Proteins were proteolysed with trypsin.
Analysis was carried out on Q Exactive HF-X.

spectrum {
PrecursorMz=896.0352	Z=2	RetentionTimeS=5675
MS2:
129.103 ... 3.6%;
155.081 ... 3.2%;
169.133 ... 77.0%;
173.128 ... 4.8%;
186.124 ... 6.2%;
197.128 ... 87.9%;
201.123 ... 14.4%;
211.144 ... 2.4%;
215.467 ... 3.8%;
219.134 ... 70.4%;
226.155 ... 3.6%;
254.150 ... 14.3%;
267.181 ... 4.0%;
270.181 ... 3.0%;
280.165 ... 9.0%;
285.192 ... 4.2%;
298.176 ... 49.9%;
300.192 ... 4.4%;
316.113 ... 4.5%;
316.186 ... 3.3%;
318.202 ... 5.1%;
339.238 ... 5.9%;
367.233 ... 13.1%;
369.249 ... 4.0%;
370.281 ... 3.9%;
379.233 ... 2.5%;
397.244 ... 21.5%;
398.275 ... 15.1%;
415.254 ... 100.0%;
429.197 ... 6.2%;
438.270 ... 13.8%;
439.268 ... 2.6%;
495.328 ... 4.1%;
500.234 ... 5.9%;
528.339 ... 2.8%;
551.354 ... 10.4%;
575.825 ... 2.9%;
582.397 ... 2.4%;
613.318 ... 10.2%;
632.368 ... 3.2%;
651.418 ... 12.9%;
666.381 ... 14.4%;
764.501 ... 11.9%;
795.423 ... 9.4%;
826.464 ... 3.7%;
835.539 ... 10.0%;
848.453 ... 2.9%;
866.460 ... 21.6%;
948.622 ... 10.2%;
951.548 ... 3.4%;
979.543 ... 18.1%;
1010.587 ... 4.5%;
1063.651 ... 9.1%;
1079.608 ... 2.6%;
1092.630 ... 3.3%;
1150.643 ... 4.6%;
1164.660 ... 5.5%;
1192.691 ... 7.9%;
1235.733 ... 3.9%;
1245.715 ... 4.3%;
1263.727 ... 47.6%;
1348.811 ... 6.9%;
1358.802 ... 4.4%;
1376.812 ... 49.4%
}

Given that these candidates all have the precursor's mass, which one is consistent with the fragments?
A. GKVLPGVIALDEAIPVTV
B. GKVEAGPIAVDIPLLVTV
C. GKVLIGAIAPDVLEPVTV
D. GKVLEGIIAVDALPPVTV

Select A (GKVLPGVIALDEAIPVTV). Ion matches (b and y): 17 for A, 6 for B, 7 for C and 7 for D.

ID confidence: 0.99
Interpreted peaks:
y_4 415.254
int PV 197.128
int PV-CO 169.133
y_2 219.134
int PVT 298.176
b_14 1376.812
b_13 1263.727
y_4-H2O 397.244
b_4 398.275
y_2-H2O 201.123
int PGV 254.150
int PGVIA 438.270
int VLPG 367.233
b_7 651.418
b_8 764.501
int PGVIAL 551.354
b_10 948.622
b_9 835.539
b_11 1063.651
int PVT-H2O 280.165
b_12 1192.691
a_14 1348.811
int ALDE 429.197
b_2 186.124
y_3 318.202
int DEA 316.113
b_14-H2O 1358.802
y_3-H2O 300.192
b_13-H2O 1245.715
b_3 285.192
b_5 495.328
b_3-H2O 267.181
a_4 370.281
a_13 1235.733
int PG 155.081
b_13 2+ 632.368
int GVI 270.181
y_5 528.339
int LP 211.144